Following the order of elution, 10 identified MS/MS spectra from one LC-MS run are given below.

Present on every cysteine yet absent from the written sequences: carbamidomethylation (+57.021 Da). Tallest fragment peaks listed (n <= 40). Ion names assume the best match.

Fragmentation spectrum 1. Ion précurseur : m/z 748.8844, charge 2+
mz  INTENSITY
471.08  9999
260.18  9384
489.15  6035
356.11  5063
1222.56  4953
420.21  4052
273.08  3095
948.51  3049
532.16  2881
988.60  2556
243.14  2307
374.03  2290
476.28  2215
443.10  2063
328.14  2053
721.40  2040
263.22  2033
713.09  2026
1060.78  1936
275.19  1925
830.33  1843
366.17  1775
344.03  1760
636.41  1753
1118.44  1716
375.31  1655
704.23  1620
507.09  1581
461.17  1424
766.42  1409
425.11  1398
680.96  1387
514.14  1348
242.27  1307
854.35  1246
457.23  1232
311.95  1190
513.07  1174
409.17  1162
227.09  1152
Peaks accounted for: b2 (275.19), y7++ (366.17), b3-H2O (420.21), b7 (766.42), y8 (830.33), b9-H2O (948.51), y10 (988.60), y12 (1222.56)
Potential peptides:
1. HHYAGTVSIPGTEK, probability 90%

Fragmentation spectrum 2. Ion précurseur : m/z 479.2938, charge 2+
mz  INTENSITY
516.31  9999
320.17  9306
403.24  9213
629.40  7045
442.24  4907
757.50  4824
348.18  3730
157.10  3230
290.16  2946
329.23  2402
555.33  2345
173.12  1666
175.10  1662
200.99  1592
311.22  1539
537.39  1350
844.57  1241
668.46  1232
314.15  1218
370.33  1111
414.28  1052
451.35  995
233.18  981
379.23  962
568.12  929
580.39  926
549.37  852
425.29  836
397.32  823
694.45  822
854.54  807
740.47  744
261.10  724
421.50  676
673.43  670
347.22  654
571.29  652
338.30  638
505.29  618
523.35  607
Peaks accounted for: y1-H2O (157.10), a2 (173.12), y1 (175.10), b2 (200.99), y2 (290.16), b3-H2O (311.22), b3 (329.23), y6-H2O++ (370.33), y6++ (379.23), y3 (403.24), b4-NH3 (425.29), b4 (442.24), y4 (516.31), b5-H2O (537.39), b5 (555.33), y5 (629.40), b6 (668.46), y6-NH3 (740.47), y6 (757.50), y7 (844.57)
Potential peptides:
1. LSQLILDR, probability 99%

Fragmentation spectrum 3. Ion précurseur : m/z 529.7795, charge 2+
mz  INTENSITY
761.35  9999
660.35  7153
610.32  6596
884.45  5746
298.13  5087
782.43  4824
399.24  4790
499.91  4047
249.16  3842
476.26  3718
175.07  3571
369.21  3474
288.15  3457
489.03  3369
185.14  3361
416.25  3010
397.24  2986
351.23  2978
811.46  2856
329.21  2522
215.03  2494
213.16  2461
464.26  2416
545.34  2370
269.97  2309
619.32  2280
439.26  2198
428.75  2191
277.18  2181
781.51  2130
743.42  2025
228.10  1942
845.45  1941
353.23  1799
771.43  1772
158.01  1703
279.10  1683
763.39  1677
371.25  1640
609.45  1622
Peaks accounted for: y1-NH3 (158.01), y1 (175.07), b2 (185.14), y2 (288.15), b3 (298.13), a4 (371.25), b4 (399.24), y3 (416.25), y7-H2O++ (428.75), y8-H2O++ (464.26), y4 (545.34), y5 (660.35), y6-H2O (743.42), y6 (761.35), b7 (771.43), b8 (884.45)
Potential peptides:
1. [+42.0106]-AALTDEQIR, probability 99%

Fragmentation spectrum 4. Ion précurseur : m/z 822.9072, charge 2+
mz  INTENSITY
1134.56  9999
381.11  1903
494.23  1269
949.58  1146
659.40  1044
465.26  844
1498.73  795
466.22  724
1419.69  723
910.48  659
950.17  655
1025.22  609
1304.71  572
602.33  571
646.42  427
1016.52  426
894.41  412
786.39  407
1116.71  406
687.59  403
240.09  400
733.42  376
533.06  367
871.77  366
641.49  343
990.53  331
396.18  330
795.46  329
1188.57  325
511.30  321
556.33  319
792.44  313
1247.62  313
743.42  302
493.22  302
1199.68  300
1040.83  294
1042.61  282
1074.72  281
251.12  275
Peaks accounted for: b4-NH3 (381.11), b5-H2O (493.22), b5-NH3 (494.23), b5 (511.30), y6 (602.33), y7-H2O (641.49), y7 (659.40), y12 (1134.56), y13 (1247.62), y14 (1304.71), y15 (1419.69), y16-H2O (1498.73)
Potential peptides:
1. QPDGLPSGSFGPTTAGR, probability 90%

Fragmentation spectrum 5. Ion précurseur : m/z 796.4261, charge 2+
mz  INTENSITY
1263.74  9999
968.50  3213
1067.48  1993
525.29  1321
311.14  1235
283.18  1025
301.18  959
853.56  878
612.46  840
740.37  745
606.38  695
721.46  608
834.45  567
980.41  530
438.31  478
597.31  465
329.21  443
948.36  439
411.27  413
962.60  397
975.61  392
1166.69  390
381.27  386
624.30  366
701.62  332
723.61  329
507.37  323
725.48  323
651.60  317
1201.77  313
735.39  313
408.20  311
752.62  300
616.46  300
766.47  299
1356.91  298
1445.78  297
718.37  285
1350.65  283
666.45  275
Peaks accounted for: a4 (301.18), b4-H2O (311.14), b4 (329.21), y3 (381.27), b5-H2O (408.20), y4 (438.31), y5 or b6 (525.29), b7-H2O (606.38), y6 (612.46), b7 (624.30), b8-H2O (721.46), y7 (740.37), b9-H2O (834.45), y8 (853.56), b10-H2O (962.60), y9 (968.50), b10 (980.41), y10 or b11 (1067.48), y11 (1166.69), y12 (1263.74), b15 (1445.78)
Potential peptides:
1. GGTLPVVDLQSSGYAK, probability 99%

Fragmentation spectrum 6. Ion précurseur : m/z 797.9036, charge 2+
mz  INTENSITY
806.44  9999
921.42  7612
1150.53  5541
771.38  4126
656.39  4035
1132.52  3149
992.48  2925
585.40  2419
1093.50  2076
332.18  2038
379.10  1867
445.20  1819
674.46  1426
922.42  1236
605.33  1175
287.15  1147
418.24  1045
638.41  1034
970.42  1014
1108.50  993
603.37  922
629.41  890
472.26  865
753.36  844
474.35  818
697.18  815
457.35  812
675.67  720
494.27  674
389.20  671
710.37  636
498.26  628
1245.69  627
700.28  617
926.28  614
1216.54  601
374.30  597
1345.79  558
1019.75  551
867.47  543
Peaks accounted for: b3 (332.18), y3 (379.10), b4 (445.20), a5 (474.35), y4 (494.27), b6-H2O (585.40), b6 (603.37), b7-H2O (656.39), b7 (674.46), y14-H2O++ (753.36), b8-H2O (771.38), y7 (806.44), y8 (921.42), y8 iso1 (922.42), y9 (992.48), y10 (1093.50), y11-H2O (1132.52), y11 (1150.53), b12 (1216.54), y12-H2O (1245.69), b13-H2O (1345.79)
Potential peptides:
1. ALFLGTADPNTDFGR, probability 99%

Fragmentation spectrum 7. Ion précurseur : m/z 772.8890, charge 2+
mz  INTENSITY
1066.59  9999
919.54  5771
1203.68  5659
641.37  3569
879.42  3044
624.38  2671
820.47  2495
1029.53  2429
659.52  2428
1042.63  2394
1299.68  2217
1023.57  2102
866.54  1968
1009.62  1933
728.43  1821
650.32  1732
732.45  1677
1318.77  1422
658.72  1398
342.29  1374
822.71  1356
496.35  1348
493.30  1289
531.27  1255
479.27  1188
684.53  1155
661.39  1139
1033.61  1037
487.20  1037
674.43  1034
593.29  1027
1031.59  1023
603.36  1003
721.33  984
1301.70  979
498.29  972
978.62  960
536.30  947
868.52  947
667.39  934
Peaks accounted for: b3 (342.29), b4 (479.27), y8-H2O++ (496.35), b5 (536.30), b6 (593.29), b11-H2O++ (641.37), b8-NH3 (820.47), y8 (1009.62), b9 (1023.57), y9 (1066.59), y10 (1203.68), b11 (1299.68)
Potential peptides:
1. NNLHGGMLWFEVK, probability 99%

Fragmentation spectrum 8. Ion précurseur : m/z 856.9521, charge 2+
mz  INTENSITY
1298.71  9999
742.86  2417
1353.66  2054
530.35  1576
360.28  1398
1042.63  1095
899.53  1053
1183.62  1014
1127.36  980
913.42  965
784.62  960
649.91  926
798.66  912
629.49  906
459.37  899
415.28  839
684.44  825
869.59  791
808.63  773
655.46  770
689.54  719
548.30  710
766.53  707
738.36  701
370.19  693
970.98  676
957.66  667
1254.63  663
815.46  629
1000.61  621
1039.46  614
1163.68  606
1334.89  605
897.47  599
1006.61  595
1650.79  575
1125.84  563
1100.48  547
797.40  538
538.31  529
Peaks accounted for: y3 (360.28), b3 (415.28), y4 (459.37), y5 (530.35), y6 (629.49), y12++ (649.91), y13++ (742.86), y9 (1000.61), b10 (1183.62), b11 (1254.63), y12 (1298.71), b12 (1353.66)
Potential peptides:
1. DIWPSNEEIVAVVNK, probability 99%

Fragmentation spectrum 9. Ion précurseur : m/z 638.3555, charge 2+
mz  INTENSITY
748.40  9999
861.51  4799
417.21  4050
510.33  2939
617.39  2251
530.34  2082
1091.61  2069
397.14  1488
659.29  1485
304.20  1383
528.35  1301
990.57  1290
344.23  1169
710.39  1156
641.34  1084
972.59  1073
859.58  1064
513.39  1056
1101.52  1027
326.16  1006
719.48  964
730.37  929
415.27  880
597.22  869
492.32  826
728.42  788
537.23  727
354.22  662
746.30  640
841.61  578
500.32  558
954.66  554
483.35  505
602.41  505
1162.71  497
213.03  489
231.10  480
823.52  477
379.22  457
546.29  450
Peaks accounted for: y2 (304.20), b4-H2O (397.14), b4 (415.27), y3 (417.21), a5 (500.32), b5-H2O (510.33), y4-NH3 (513.39), b5 (528.35), y4 (530.34), y9-H2O++ (537.23), y9++ (546.29), y5 (617.39), b6-H2O (641.34), b6 (659.29), b7-H2O (728.42), y6-H2O (730.37), b7 (746.30), y6 (748.40), b8-H2O (841.61), b8 (859.58), y7 (861.51), b9-H2O (954.66), b9 (972.59), y8 (990.57), y9 (1091.61), b10 (1101.52), y10 (1162.71)
Potential peptides:
1. IATELMSLIER, probability 99%

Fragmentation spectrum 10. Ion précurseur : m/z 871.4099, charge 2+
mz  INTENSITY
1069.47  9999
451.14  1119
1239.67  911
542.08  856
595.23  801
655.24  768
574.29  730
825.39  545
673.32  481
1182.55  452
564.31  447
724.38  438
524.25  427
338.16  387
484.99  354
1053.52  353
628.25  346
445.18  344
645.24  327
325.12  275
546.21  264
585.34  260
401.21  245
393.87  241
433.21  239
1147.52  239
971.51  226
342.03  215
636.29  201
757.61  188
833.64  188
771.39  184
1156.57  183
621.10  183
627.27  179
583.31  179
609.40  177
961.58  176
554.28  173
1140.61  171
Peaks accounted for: b4-H2O (325.12), y2 (338.16), y3 (524.25), b6-H2O (542.08), y4 (595.23), a7 (645.24), b7-H2O (655.24), b7 (673.32), y5 (724.38), y6 (825.39), y8 (1069.47), b11 (1147.52), y9 (1182.55), y10 (1239.67)
Potential peptides:
1. EVGGCGLPFTEAWYR, probability 99%

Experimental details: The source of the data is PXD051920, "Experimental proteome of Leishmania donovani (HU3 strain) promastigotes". In terms of species, the sample is from Leishmania donovani. Mid-log promastigotes lysed in SDS/urea buffer; S-Trap trypsin digestion or short-run SDS-PAGE in-gel digestion with trypsin or chymotrypsin; C18 desalting; nanoLC (180 min gradient, C18) on LTQ-Orbitrap Velos Pro, top-20 DDA with dynamic exclusion. Conditions of this sample: strain: HU3; material: promastigote cells; time: mid-logarithmic growth phase; medium: RPMI with 10% fetal bovine serum and hemin. The protein sample was treated with trypsin for digestion. Which instrument? LTQ Orbitrap Velos. Fragments were measured at unit resolution, so match them within 0.5 m/z.